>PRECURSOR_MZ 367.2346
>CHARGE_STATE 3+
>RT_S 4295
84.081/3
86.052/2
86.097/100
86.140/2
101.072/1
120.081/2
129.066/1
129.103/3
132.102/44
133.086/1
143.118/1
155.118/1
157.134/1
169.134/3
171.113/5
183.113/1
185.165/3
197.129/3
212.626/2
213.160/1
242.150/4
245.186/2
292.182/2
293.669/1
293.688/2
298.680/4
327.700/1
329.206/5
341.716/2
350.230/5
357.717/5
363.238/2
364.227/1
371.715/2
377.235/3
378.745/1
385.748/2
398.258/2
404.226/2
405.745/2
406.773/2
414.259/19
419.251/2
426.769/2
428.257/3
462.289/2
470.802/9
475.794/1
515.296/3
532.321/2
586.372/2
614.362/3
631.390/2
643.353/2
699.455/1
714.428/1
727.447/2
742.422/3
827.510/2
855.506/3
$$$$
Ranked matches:
1. RETKVLGALL (0.99)
Mods: none | Elemental formula: C49H90N14O14 | Protein's organism: Homo sapiens | Measured neutral mass: 1098.682 Da
Fragment matches: 86.10 (Imm-L/I), 132.10 (y1), 171.11 (LG internal), 298.68 (b5-H2O^2+), 242.15 (LGA internal), 428.26 (b8^2+), 84.08 (Imm-K-NH3), 614.36 (b5), 515.30 (b4), 185.17 (VL-CO internal), 855.51 (b8), 827.51 (a8), 586.37 (a5), 419.25 (b8-H2O^2+), 245.19 (y2), 727.45 (b6), 213.16 (VL internal), 101.07 (GA-CO internal), 364.23 (b6^2+), 699.46 (a6), 475.79 (b9-H2O^2+), 129.07 (GA internal), 143.12 (LG-CO internal)

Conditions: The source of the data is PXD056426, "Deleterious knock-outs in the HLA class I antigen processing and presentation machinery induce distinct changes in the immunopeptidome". The sample is from Homo sapiens. Enzyme: none (no digestion step). Which instrument and fragmentation? Q Exactive HF and HCD.